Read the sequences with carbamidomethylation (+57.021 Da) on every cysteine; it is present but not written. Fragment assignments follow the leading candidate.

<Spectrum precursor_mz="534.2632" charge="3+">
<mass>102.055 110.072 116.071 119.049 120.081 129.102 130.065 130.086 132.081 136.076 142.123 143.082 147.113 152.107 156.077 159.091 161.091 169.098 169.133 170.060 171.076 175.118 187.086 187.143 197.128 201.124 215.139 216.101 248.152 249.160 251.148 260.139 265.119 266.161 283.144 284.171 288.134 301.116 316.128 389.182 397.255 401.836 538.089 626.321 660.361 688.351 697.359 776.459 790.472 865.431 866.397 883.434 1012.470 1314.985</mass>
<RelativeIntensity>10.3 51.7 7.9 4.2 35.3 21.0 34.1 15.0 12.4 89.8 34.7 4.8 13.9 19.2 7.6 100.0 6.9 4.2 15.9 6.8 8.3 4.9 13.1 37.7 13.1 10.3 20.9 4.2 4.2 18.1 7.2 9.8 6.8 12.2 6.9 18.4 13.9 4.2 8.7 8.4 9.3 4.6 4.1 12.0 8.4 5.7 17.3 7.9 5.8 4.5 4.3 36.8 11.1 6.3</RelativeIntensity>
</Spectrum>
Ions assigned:
102.055: E immonium
110.072: H immonium
129.102: y1-H2O+
130.086: y1-NH3+
147.113: y1+
159.091: W immonium
187.143: a2+
197.128: b2-H2O+
215.139: b2+
251.148: internal-IH
260.139: internal-TW-CO
266.161: y2-H2O+
284.171: y2+
288.134: internal-TW
316.128: internal-WE
397.255: y3+
626.321: y5+
697.359: y6+
865.431: y7-H2O+
883.434: y7+
1012.470: y8+
Leading candidate: LTSTWEWANDIHK - almost certain, 99%
Error: -0.2 ppm
Cleavages seen: 8 of 12
Protein: Non-canonical E2 ubiquitin-conjugating enzyme C-terminal domain-containing protein (DASC09_026260, A0AAV5QKW6)
Order taken from the database: L1-T2, S3-W5, N9-D10

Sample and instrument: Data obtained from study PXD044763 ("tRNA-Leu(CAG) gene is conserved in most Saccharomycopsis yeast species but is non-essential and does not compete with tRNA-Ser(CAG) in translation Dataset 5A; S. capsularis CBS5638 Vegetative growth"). Organism of origin: Saccharomycopsis capsularis. Recorded for this sample: strain: CBS5638; material: cells; time: 3 days (vegetative growth); medium: YPD agar. Enzyme used for proteolysis: trypsin. The measurements were made on Q Exactive. Peaks come from MaxQuant's processed lists, in which most multiply charged fragments are given as 1+.